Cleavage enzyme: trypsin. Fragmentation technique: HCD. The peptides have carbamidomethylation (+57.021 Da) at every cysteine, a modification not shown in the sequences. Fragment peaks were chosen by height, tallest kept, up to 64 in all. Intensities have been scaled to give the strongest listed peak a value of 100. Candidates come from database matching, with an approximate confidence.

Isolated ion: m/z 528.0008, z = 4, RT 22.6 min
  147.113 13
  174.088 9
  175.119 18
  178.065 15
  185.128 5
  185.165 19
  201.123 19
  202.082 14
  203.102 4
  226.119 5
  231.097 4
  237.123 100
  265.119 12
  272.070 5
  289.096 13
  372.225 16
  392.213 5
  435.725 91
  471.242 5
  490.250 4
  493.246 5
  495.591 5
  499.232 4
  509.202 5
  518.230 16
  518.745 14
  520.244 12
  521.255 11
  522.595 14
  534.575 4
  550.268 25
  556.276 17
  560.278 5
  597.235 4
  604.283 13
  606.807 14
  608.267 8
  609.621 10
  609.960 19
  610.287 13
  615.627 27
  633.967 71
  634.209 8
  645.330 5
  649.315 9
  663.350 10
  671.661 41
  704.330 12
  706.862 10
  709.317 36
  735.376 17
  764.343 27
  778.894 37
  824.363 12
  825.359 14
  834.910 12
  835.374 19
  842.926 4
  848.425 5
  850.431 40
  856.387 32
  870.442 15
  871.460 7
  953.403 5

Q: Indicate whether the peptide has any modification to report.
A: Negative.

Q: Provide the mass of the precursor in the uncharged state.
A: Result 2107.974 Da; calc: (m/z − 1.00728) × 4.

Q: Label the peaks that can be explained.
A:
- y1 +R, 175.12
- y7, 848.43
- y8^2 +H, 493.25
- y9^2 +N, 550.27
- y10^2 +L, 606.81
- y11^2 +L, 663.35
- y12^2 +S, 706.86
- y13^2 +G, 735.38
- y14^2 +S, 778.89
- y15^2 +Q, 842.93
- y16^3 +C, 615.63
- b2 +TY, 265.12
- a2, 237.12

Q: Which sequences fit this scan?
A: TYCQSGSLLNHNTNKTDR (99%)

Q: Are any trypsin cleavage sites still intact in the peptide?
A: Yes; the enzyme missed 1, after K15.

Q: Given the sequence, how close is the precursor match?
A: Calculated m/z: 527.9999; error: +1.7 ppm.

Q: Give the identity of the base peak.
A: At m/z 237.123 the ion is a2, which denotes the first 2 residues (TY), charge 1+, minus CO.

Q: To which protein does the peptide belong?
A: Zinc finger protein 646 (ZNF646, O15015), residues 1539 to 1556.